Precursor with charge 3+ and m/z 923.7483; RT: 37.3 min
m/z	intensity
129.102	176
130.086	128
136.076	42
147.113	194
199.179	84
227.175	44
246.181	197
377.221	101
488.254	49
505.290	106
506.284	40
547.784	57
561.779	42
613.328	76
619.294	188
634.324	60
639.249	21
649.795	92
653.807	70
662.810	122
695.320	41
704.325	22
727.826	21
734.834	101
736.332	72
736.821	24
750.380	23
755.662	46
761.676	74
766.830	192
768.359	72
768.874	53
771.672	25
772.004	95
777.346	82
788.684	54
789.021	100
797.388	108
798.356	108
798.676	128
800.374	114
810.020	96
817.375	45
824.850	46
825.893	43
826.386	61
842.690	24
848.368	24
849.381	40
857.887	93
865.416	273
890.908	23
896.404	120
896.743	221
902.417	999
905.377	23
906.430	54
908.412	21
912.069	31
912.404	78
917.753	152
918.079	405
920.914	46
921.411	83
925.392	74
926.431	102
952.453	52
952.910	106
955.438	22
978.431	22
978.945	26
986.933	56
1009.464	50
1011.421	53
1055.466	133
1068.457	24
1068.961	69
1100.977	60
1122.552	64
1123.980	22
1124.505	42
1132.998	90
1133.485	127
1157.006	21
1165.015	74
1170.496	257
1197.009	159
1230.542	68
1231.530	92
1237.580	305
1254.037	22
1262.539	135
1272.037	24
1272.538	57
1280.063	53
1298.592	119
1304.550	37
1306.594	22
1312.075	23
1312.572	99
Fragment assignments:
- 147.113: y(1) +K
- 246.181: y(2) +V
- 377.221: y(3) +M
- 634.324: y(5) +EQ
- 797.388: y(6) +Y
- 926.431: y(7) +E
- 1055.466: y(8) +E
- 1170.496: y(9) +D
- 1298.592: y(10) +K
- 649.795: y(10) 2+
- 766.830: y(12) 2+ +SM[Oxidation]
- 952.910: y(16) 2+
- 1157.006: y(19) 2+ +RHD
- 810.020: y(20) 3+ +D
- 1272.037: y(21) 2+ +D
- 227.175: b(2) +LL
- 613.328: b(5) +DDR
- 750.380: b(6) +H
- 865.416: b(7) +D
- 952.453: b(8) +S
- 1009.464: b(9) +G
- 1122.552: b(10) +L
- 561.779: b(10) 2+
- 1237.580: b(11) +D
- 619.294: b(11) 2+
- 662.810: b(12) 2+ +S
- 736.332: b(13) 2+ +M[Oxidation]
- 800.374: b(14) 2+ +K
- 857.887: b(15) 2+ +D
- 986.933: b(17) 2+ +EE
- 1068.457: b(18) 2+ +Y
- 1132.998: b(19) 2+ +E
- 1197.009: b(20) 2+ +Q
- 1262.539: b(21) 2+ +M
- 1312.075: b(22) 2+ +V
- 129.102: y(1)-H2O
- 130.086: y(1)-NH3
- 488.254: y(4)-NH3
- 908.412: y(7)-H2O
- 734.834: y(12)-CH4SO 2+
- 920.914: y(16)-CH4SO 2+
- 1306.594: b(12)-H2O
- 653.807: b(12)-H2O 2+
- 727.826: b(13)-NH3 2+
- 849.381: b(15)-NH3 2+
- 978.431: b(17)-NH3 2+
- 1123.980: b(19)-H2O 2+
- 1254.037: b(21)-NH3 2+
- 199.179: a(2)
- 902.417: p-CH4SO 3+
- 917.753: p-H2O 3+
- 918.079: p-NH3 3+
- 136.076: Imm-Y
- 921.411: y(16)-CH4SO 2+ 13C
- 1272.538: y(21) 2+ 13C
ID: LLDDRHDSGLDSM[Oxidation]KDEEYEQMVK (near certain, 99%)
PTMs: oxidation on M13; Formula: C114H181N31O45S2; Precursor mass error: -1.4 ppm; Protein: NF-kappa-B inhibitor alpha (NFKBIA, P25963); Location: 25-47

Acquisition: Sampled organism(s): Homo sapiens. Digested with trypsin. Fragmentation mode: HCD.